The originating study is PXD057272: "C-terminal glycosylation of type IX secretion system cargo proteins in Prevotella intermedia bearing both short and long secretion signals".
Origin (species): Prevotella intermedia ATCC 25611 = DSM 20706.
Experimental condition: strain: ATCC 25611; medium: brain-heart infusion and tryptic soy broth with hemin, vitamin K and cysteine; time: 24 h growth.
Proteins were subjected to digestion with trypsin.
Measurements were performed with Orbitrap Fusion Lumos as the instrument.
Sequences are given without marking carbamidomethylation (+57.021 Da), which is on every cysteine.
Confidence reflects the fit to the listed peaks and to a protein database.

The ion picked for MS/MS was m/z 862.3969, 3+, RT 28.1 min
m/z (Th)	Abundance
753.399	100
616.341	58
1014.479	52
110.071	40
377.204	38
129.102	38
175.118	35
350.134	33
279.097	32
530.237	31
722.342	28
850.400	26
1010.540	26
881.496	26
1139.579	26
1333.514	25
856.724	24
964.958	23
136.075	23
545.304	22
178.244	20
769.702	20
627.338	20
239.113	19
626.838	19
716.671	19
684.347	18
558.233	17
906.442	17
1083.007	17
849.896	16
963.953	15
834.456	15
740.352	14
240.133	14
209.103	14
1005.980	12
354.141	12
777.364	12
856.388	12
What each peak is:
175.118 → y1 +R
545.304 → y4 +QIE
616.341 → y5 +A
753.399 → y6 +H
377.204 → y6++
881.496 → y7 +K
1010.540 → y8 +E
1139.579 → y9 +E
626.838 → y10++ +L
684.347 → y11++ +D
849.896 → y14++ +SED
906.442 → y15++ +L
963.953 → y16++ +D
1014.479 → y17++ +T
1083.007 → y18++ +H
769.702 → y20+++ +AA
279.097 → b2 +YD
350.134 → b3 +A
558.233 → b5 +AH
1333.514 → b12
530.237 → a5
856.388 → precursor-H2O+++
856.724 → precursor-NH3+++
209.103 → internal AH
239.113 → internal HT
354.141 → internal HTD
110.071 → Imm-H
136.075 → Imm-Y
627.338 → y10++ iso1
850.400 → y14++ iso1
Match: YDAAHTDLSEDDLEEKHAQIER
Probability correct: 99%
Modified residues: none
Molecular formula: C108H165N31O43
Taxon: Prevotella intermedia